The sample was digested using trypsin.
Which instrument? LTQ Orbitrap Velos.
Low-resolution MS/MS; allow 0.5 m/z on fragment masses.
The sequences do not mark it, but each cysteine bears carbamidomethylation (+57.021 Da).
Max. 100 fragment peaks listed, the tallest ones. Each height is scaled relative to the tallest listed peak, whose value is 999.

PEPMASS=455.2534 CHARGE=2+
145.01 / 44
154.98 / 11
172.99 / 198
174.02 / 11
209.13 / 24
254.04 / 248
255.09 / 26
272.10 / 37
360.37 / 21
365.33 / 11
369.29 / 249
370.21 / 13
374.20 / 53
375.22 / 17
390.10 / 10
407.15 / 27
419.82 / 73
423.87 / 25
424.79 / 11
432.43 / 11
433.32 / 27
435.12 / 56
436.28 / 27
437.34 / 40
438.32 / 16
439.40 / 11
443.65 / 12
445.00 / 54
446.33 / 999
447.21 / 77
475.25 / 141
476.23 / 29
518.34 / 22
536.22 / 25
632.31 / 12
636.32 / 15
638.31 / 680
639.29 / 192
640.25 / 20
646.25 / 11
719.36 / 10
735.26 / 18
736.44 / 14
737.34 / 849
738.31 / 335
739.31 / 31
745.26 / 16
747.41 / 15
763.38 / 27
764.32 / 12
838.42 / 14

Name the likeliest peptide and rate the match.
ATVYTGGLK
Estimated confidence: very strong

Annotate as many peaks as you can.
ion	m/z
a2	145.01
b2	172.99
b3-H2O	254.04
b3	272.10
y7^2	369.29
y4	374.20
y4 iso1	375.22
a4	407.15
y8^2	419.82
b4	435.12
parent-H2O^2	446.33
y5	475.25
y5 iso1	476.23
b5-H2O	518.34
b5	536.22
y6	638.31
y6 iso1	639.29
y7	737.34
y7 iso1	738.31
b8	763.38
b8 iso1	764.32

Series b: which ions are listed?
b2, b3, b4, b5 and b8.

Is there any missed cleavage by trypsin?
No site was missed.